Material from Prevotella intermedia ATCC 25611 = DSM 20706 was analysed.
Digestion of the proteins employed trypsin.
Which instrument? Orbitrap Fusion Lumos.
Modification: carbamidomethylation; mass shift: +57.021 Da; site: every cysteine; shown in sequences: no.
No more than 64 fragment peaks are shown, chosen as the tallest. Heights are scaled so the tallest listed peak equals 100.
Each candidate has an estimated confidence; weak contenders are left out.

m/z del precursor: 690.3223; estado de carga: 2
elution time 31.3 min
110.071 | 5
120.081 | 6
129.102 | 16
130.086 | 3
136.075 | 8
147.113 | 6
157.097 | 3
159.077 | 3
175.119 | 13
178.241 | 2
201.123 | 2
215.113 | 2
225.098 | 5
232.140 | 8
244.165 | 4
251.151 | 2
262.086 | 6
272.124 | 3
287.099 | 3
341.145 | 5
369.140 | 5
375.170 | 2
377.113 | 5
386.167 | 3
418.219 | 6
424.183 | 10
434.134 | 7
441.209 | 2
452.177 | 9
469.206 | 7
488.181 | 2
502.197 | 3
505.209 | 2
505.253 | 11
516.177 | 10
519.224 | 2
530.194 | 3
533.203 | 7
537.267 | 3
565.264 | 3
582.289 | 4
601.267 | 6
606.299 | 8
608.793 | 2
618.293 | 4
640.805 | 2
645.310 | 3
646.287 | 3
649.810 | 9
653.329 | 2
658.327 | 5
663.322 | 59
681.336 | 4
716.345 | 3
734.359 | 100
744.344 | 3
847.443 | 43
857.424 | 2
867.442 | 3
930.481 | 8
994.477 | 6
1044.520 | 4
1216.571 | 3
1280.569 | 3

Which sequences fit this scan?
1. VGDNM(+15.99)IAGTSWGR (prob. 99%)

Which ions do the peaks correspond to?
129.102 -> a2, 157.097 -> b2, 159.077 -> internal GT, 175.119 -> y1, 215.113 -> y2-NH3, 232.140 -> y2, 262.086 -> internal NM(+15.99), 272.124 -> b3, 287.099 -> internal GDN, 369.140 -> b4-NH3, 375.170 -> internal NM(+15.99)I, 377.113 -> internal DNM(+15.99), 386.167 -> b4, 418.219 -> y3, 434.134 -> internal GDNM(+15.99), 469.206 -> b5-CH4SO, 505.209 -> a5, 505.253 -> y4, 516.177 -> b5-NH3, 533.203 -> b5, 582.289 -> b6-CH4SO, 606.299 -> y5, 618.293 -> a6, 645.310 -> y6-H2O, 646.287 -> b6, 653.329 -> b7-CH4SO, 658.327 -> p-CH4SO(2+), 663.322 -> y6, 716.345 -> y7-H2O, 734.359 -> y7, 847.443 -> y8, 930.481 -> y9-CH4SO, 994.477 -> y9, 1044.520 -> y10-CH4SO, 1216.571 -> y12-CH4SO, 1280.569 -> y12

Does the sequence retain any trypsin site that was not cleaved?
No missed cleavages.

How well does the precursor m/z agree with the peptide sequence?
Compared with the calculated m/z (690.3223), the error amounts to +0.1 ppm.

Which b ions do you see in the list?
b2, b3, b4, b5 and b6.

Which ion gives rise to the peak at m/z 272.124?
The signal at m/z 272.124 corresponds to b3, namely the first 3 residues (VGD), charge 1+.